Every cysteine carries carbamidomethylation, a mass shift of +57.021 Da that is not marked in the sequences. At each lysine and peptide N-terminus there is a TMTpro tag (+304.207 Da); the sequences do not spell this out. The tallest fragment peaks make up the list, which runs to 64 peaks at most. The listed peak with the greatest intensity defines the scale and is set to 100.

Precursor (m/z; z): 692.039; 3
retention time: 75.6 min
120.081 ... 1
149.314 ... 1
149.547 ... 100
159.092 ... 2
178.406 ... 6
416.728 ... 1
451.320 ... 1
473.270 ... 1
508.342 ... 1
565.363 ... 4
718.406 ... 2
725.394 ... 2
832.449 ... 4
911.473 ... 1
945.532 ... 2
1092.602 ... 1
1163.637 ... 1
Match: DLGQNIFAWCGGK, 99%
Modified residues: only the fixed ones
Chemical formula: C81[13C]14H146N20[15N]4O25S
Cleavages seen: 9 of 12
Source protein: Macrophage-capping protein (CAPG, P40121)
Specificity: one end was not made by the enzyme
Order not fixed by the main ion series: D1-Q4
Annotated peaks:
120.081 → imm. F
159.092 → imm. W
451.320 → y_1
508.342 → y_2
565.363 → y_3
718.406 → b_4
725.394 → y_4
832.449 → b_5
911.473 → y_5
945.532 → b_6
1092.602 → b_7
1163.637 → b_8

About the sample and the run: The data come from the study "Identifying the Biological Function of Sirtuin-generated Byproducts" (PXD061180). The material is from Homo sapiens. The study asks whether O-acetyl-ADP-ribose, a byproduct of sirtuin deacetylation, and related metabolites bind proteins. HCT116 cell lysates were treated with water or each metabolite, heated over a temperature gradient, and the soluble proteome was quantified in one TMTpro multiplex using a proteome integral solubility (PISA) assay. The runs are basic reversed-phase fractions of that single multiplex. The sample: strain: HCT116; material: cell lysate; extract: soluble fraction after 48-58 °C heat gradient; multiplexed treatments: water control, O-acetyl-ADP-ribose, ADP-ribose, nicotinamide, NAD, AMP (1 mM each). Proteins were cut into peptides with trypsin. Acquired on Orbitrap Fusion Lumos with HCD.